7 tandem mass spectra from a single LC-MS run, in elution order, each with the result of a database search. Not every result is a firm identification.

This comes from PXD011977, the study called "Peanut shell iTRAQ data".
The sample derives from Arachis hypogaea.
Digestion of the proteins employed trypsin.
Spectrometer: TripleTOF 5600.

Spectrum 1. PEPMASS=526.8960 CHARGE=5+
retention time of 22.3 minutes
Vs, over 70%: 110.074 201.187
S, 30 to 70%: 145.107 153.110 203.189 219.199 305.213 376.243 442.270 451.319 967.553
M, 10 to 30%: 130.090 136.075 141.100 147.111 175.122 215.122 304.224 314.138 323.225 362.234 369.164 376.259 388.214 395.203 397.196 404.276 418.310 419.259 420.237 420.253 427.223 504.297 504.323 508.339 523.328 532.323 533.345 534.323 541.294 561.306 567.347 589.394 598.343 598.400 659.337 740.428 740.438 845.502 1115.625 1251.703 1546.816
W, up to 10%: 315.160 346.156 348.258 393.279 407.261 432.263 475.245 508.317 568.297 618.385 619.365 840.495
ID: [iTRAQ8plex]-HLQGVQFHPESIITTEGK[iTRAQ8plex] via the M+1 peak (0.75); alternatively anything else (0.25)
Ion assignments: 110.074 -> immonium H | 305.213 -> cleaved tag | 420.237 -> y5++ | 420.253 -> b5++ | 442.270 -> b1 | 451.319 -> y1 | 508.339 -> y2 | 619.365 -> y3-H2O | 740.438 -> b4 | 967.553 -> b6 | 1251.703 -> b8 | 1546.816 -> b11-H2O

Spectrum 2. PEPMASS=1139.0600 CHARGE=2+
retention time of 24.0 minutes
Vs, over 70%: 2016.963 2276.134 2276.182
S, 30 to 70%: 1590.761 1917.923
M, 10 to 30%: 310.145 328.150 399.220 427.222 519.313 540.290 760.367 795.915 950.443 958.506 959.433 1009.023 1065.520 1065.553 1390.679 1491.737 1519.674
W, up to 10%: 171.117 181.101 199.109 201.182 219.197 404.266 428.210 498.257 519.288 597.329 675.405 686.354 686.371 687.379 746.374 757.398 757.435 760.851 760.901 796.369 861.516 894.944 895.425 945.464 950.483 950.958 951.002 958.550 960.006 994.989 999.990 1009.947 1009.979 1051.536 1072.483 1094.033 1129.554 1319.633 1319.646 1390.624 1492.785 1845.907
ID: [iTRAQ8plex]-VDRPADETMAEAPTEVIGA via the M+1 peak (0.99)
Order not shown by the fragments: V1-D2, P4-D6, E7-M9, P13-T14
Ion assignments: 328.150 -> int. PTE | 399.220 -> int. EVIG | 519.313 -> b2 | 675.405 -> b3 | 686.371 -> y7 | 687.379 -> y7 isotope | 757.398 -> y8 | 760.367 -> b11++ | 894.944 -> b14++ | 950.443 -> b15-H2O++ | 950.958 -> b15-NH3++ | 958.506 -> b6 | 999.990 -> b16-H2O++ | 1065.553 -> b17++ | 1094.033 -> b18++ | 1129.554 -> p-H2O++ | 1319.646 -> b9 | 1390.679 -> b10 | 1590.761 -> b12 | 1917.923 -> b15 | 2016.963 -> b16 | 2276.134 -> p

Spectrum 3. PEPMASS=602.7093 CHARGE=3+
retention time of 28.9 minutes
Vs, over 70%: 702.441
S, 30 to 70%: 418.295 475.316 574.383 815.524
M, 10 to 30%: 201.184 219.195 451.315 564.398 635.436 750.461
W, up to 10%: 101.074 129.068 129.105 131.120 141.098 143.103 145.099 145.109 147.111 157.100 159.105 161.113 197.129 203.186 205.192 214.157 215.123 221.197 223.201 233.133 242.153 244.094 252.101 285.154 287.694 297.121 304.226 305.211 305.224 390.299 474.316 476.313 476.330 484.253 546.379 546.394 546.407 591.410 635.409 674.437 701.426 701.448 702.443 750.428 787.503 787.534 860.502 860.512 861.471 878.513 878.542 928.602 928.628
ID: [iTRAQ8plex]-IGVQIIQN[Deamidated]ALK[iTRAQ8plex] (0.99)
Order not shown by the fragments: none
Ion assignments: 285.154 -> int. GVQ | 305.211 -> cleaved tag | 390.299 -> a1 | 418.295 -> b1 | 451.315 -> y1 | 475.316 -> b2 | 546.394 -> a3 | 564.398 -> y2 | 574.383 -> b3 | 635.436 -> y3 | 702.443 -> b4 | 750.461 -> y4 | 787.534 -> a5 | 815.524 -> b5 | 878.513 -> y5 | 928.602 -> b6

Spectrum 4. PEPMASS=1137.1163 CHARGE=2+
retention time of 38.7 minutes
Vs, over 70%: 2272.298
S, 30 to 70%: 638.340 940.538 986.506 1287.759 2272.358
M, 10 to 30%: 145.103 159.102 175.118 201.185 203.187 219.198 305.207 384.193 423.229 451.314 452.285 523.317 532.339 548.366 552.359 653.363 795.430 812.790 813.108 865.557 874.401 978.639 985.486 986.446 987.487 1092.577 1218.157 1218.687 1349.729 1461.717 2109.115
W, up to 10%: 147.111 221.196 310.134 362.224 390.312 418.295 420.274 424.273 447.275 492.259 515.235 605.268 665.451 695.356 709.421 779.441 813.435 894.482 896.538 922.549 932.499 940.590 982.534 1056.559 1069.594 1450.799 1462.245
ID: [iTRAQ8plex]-FAN[Deamidated]GGAYPPDLSLITK[iTRAQ8plex] (0.99)
Order not shown by the fragments: G5-Y7, P8-D10, S12-L13
Ion assignments: 310.134 -> int. PPD | 451.314 -> y1 | 452.285 -> b1 | 523.317 -> b2 | 552.359 -> y2 | 638.340 -> b3 | 665.451 -> y3 | 695.356 -> b4 | 865.557 -> y5 | 978.639 -> y6 | 986.506 -> b7 | 1287.759 -> y9

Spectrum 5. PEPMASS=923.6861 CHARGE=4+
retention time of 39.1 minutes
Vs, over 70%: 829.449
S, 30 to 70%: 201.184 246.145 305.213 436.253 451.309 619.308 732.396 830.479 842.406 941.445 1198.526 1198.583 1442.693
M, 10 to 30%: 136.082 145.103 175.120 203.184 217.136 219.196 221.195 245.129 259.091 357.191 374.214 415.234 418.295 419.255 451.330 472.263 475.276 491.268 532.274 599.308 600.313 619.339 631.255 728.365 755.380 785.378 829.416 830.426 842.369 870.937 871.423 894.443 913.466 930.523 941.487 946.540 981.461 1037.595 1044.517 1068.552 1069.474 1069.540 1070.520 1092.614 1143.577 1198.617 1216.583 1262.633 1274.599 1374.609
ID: [iTRAQ8plex]-MYENVQEPFLNATTMAGNTGGNN[Deamidated]TPLSGTQAR via the M+2 peak (0.30); alternatively [iTRAQ8plex]-MYENVQEPFLNATTMAGNTGGNNTPLSGTQAR via the M+3 peak (0.20); alternatively [iTRAQ8plex]-MYENVQEPFLNATTMAGNTGGN[Deamidated]NTPLSGTQAR via the M+2 peak (0.20); alternatively [iTRAQ8plex]-MYENVQEPFLNATTMAGN[Deamidated]TGGNNTPLSGTQAR via the M+2 peak (0.05); alternatively anything else (0.25)
Deamidation and a 13C precursor both add about 1 Da.
Ion assignments (best match): 175.120 -> y1 | 305.213 -> cleaved tag | 357.191 -> y3-NH3 | 374.214 -> y3 | 415.234 -> y8++ | 436.253 -> b1 | 532.274 -> y5 | 599.308 -> b2 | 600.313 -> b2 isotope | 619.308 -> y6 | 728.365 -> b3 | 732.396 -> y7 | 829.449 -> y8 | 842.406 -> b4 | 913.466 -> y9-NH3 | 941.487 -> b5 | 1069.540 -> b6 | 1198.583 -> b7 | 1216.583 -> y12 | 1442.693 -> b9

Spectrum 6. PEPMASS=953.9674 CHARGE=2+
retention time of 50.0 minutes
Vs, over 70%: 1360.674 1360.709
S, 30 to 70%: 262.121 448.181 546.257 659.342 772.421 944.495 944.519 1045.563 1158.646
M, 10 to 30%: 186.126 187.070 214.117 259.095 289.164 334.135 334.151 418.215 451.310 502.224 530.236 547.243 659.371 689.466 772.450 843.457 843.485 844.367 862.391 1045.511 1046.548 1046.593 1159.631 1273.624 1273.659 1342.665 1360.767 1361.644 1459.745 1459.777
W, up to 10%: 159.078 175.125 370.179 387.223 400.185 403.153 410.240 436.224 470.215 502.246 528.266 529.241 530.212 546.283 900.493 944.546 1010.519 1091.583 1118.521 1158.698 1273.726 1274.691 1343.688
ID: DAFNVSDLTTALIQENR (0.99)
Order not shown by the fragments: D1-A2, Q14-E15, N16-R17
Ion assignments: 159.078 -> a2 | 187.070 -> b2 | 214.117 -> int. NV | 289.164 -> y2 | 334.135 -> b3 | 387.223 -> int. LTTA | 448.181 -> b4 | 529.241 -> b5-H2O | 546.257 -> y4 | 547.243 -> b5 | 659.342 -> y5 | 772.421 -> y6 | 843.457 -> y7 | 862.391 -> b8 | 944.519 -> y8 | 1045.563 -> y9 | 1118.521 -> b11-NH3 | 1158.646 -> y10 | 1273.659 -> y11 | 1343.688 -> b13-H2O | 1360.709 -> y12 | 1459.777 -> y13

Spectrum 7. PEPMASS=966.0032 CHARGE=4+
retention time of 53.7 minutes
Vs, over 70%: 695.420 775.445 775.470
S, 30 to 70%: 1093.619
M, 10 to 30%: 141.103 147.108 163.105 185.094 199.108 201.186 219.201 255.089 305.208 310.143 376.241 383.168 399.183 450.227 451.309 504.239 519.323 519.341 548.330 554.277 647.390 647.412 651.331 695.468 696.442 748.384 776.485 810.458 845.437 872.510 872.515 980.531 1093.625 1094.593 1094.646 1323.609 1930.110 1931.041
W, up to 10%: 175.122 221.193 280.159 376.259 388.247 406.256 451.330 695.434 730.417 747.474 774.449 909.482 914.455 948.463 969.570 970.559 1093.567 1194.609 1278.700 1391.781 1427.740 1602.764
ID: [iTRAQ8plex]-TIQQPPPPDLLDFSDEPTVTSALPSVDPFK[iTRAQ8plex] via the M+1 peak (0.90)
Protein match: AP-4 complex subunit epsilon (Ahy_Scaffold1g107287, A0A444WV44)
Position in protein: 841-870
Order not shown by the fragments: P7-D9, L11-L23, P24-V26, P28-K30
Ion assignments: 406.256 -> b1 | 519.341 -> b2 | 647.412 -> b3 | 651.331 -> int. PPDLLD | 695.434 -> y3 | 696.442 -> y3 isotope | 774.449 -> y12-NH3++ | 775.470 -> b4 | 810.458 -> y4 | 872.515 -> b5 | 969.570 -> b6 | 1093.619 -> y7 | 1278.700 -> b9 | 1391.781 -> b10